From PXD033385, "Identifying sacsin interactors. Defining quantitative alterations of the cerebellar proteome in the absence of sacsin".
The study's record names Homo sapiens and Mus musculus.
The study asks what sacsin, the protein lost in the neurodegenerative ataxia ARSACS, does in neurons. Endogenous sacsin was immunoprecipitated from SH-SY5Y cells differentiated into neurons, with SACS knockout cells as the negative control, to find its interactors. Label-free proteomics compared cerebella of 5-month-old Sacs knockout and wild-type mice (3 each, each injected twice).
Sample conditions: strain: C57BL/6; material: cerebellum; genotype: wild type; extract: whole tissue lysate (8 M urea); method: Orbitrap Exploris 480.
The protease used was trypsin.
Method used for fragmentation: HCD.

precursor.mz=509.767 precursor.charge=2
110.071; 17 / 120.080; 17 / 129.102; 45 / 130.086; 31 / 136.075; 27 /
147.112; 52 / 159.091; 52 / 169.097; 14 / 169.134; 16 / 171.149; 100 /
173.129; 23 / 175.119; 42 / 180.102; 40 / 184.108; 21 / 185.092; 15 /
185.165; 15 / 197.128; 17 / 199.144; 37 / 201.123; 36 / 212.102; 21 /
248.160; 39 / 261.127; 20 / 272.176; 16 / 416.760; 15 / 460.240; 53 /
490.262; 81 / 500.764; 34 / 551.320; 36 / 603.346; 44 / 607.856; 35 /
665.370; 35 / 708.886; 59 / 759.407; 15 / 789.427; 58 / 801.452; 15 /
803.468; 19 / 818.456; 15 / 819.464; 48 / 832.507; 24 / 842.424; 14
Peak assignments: y1 (175.119); y4 (490.262); y5 (603.346); y6 (789.427); b2-H2O (212.102); parent-H2O 2+ (500.764); imm(W) (159.091)
Top hit: QTWISLDR
Probability correct: 0.98
Elemental formula: C45H71N13O14
Calculated mass: 1017.5243 Da
Matched intensity: 25%
Backbone bonds with an ion: 4 of 7
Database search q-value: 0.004
Source protein: Nesprin-1 (Syne1, Q6ZWR6)
Species: Mus musculus
Neutral mass: 1017.519 Da
Residues the ladder does not order: Q1-T2, S5-D7